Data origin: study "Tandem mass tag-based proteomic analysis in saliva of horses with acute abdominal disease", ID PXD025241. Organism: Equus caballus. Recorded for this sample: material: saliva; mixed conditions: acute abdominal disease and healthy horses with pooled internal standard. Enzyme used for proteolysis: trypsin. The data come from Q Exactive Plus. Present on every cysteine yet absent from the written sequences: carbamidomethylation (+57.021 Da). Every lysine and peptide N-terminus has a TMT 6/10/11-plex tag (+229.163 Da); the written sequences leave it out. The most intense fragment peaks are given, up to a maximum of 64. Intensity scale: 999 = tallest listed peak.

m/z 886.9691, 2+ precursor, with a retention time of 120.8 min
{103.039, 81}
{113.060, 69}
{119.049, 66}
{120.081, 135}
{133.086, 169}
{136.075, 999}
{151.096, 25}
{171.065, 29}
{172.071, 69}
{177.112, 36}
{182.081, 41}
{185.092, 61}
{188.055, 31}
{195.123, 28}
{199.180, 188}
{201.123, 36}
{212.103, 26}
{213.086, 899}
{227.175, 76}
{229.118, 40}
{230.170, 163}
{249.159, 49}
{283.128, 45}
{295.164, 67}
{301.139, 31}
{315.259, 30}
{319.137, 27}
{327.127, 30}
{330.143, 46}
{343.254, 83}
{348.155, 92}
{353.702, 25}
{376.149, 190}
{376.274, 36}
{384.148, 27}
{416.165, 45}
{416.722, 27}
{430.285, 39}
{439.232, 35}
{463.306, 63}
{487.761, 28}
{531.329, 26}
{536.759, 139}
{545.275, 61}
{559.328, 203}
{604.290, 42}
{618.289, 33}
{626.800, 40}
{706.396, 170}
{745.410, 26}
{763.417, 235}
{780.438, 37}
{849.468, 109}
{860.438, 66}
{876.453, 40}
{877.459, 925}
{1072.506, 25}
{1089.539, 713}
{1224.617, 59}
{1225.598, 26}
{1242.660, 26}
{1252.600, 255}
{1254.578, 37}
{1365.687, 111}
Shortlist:
- LSEFGNPDYIIIY	firm, 99%
Mods: only the fixed ones | Elemental formula: C82[13C]4H126N15[15N]O24 | Precursor error: +0.1 ppm | Explained intensity: 78% | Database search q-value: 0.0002 | Species: Equus caballus | Precursor neutral mass: 1771.924 Da | Order not fixed by the main ion series: P7-D8
Fragment assignments:
120.081  immonium F
136.075  immonium Y
172.071  GN internal
182.081  y1
185.092  PD-CO internal
199.180  II-CO internal
212.103  NP internal
213.086  PD internal
227.175  II internal
230.170  intact tag
295.164  y2
315.259  a1
319.137  FGN internal
327.127  NPD internal
343.254  b1
376.149  PDY internal
384.148  GNPD internal
430.285  b2
531.329  a3
559.328  b3
706.396  b4
745.410  b5-H2O
763.417  b5
849.468  a6
860.438  b6-NH3
877.459  b6
1072.506  b8-NH3
1089.539  b8
1252.600  b9
1365.687  b10